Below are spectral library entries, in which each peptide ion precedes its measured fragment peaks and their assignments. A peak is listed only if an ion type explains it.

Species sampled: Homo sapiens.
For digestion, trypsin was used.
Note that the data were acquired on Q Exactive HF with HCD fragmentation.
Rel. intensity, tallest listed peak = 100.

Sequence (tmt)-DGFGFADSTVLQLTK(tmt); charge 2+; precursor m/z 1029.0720
<peaks>
120.081   18 "imm(F)"
230.170   100 "tag ion"
345.197   22 "b1"
376.276   39 "y1"
402.219   12 "b2"
477.324   15 "y2"
521.292   13 "a3"
549.288   10 "b3"
590.408   13 "y3"
606.309   15 "b4"
718.466   7 "y4"
725.381   11 "a5"
753.377   10 "b5"
824.414   5 "b6"
831.550   6 "y5"
939.442   20 "b7"
1026.474   5 "b8"
1109.512   6 "b9-18"
1127.519   9 "b9"
1226.589   6 "b10"
</peaks>
Certainty: 0.99

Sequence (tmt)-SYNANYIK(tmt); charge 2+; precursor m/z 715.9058
<peaks>
136.076   13 "imm(Y)"
186.087   6 "int(NA)"
230.170   100 "tag ion"
250.118   4 "int(YN-28)"
278.114   6 "int(YN)"
289.207   14 "a1"
300.130   3 "int(NAN)"
317.202   32 "b1"
349.151   5 "int(YNA)"
376.276   45 "y1"
452.270   13 "a2"
463.193   3 "int(YNAN)"
480.266   12 "b2"
489.360   18 "y2"
566.314   11 "a3"
594.308   30 "b3"
637.350   13 "a4"
652.423   18 "y3"
665.345   20 "b4"
707.392   4 "precursor-17^2"
749.439   2 "y4-17"
751.394   9 "a5"
762.361   3 "b5-17"
766.466   13 "y4"
779.388   41 "b5"
837.502   8 "y5"
914.457   19 "a6"
925.428   3 "b6-17"
942.452   23 "b6"
951.547   5 "y6"
1027.539   2 "a7"
1055.536   7 "b7"
1114.607   4 "y7"
</peaks>
Certainty: 0.99

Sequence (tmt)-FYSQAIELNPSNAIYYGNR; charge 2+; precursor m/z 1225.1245
<peaks>
112.087   3 "imm(R-17)"
136.076   17 "imm(Y)"
158.093   8 "y1-17"
175.119   17 "y1"
212.103   4 "int(NP)"
230.170   100 "tag ion"
272.135   5 "y2-17"
281.124   6 "int(NPS-18)"
287.135   3 "int(SQA)"
299.136   8 "int(NPS)"
329.157   4 "y3-17"
346.184   6 "y3"
349.244   37 "a1"
370.172   13 "int(PSNA)"
377.238   57 "b1"
450.198   3 "int(YSQA)"
483.256   4 "int(PSNAI)"
492.220   5 "y4-17"
509.247   10 "y4"
512.308   15 "a2"
540.302   32 "b2"
599.340   7 "a3"
609.323   7 "b3-18"
627.334   24 "b3"
655.284   4 "y5-17"
672.309   11 "y5"
727.398   17 "a4"
737.382   11 "b4-18"
755.393   46 "b4"
785.394   3 "y6"
798.435   11 "a5"
826.430   46 "b5"
856.430   6 "y7"
911.518   4 "a6"
939.515   20 "b6"
1068.557   29 "b7"
1136.550   3 "y10-18"
1137.534   3 "y10-17"
1154.558   20 "y10"
1181.640   8 "b8"
1251.578   5 "y11-17"
1268.603   7 "y11"
1295.684   9 "b9"
1381.683   9 "y12"
1510.729   6 "y13"
1511.727   7 "y13 isotope"
1694.850   5 "y15"
1695.857   5 "y15 isotope"
</peaks>
Certainty: 0.99